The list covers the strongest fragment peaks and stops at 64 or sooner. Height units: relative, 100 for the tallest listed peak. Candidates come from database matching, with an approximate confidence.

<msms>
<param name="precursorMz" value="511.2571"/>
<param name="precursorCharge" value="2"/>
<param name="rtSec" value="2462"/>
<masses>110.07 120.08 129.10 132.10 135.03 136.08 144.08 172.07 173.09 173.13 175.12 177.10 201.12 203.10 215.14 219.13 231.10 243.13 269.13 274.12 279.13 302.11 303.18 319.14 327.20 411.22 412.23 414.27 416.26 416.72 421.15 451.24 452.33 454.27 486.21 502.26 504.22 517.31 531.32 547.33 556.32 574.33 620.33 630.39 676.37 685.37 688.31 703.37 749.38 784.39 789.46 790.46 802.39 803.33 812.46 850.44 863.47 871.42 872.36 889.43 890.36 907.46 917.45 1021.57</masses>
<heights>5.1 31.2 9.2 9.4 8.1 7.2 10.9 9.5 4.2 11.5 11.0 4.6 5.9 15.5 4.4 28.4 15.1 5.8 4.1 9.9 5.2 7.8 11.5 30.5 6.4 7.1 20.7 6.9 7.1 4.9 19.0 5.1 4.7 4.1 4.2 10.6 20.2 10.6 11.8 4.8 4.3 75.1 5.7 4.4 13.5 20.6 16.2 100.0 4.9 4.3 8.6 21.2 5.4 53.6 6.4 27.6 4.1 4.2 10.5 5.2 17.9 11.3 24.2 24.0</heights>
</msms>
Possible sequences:
- NGFEGTIQR (confidence 0.99)
PTMs: none
Formula: C43H68N14O15
Mass error: +0.8 ppm
Intensity explained: 44%
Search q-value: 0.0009
Protein: Circadian locomoter output cycles protein kaput (CLOCK, O15516)
Organism: Homo sapiens
Order taken from the database: none
What each peak is:
- 120.08: immonium F
- 144.08: a2
- 172.07: b2
- 175.12: y1
- 215.14: internal TI
- 302.11: b3-NH3
- 303.18: y2
- 319.14: b3
- 416.26: y3
- 416.72: y7-H2O²⁺
- 502.26: precursor-H2O²⁺
- 517.31: y4
- 556.32: y5-H2O
- 574.33: y5
- 685.37: y6-H2O
- 703.37: y6
- 850.44: y7
- 907.46: y8

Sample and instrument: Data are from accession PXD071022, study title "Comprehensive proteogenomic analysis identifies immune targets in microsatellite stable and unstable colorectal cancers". The sample was sourced from Homo sapiens. Recorded for this sample: material: primary tumor tissue (colon); clinical group: colorectal adenocarcinoma; extract: HLA class I peptides (W6/32 immunoprecipitation). No protease digestion was performed before the peptides were measured. MS/MS acquired on Orbitrap Ascend.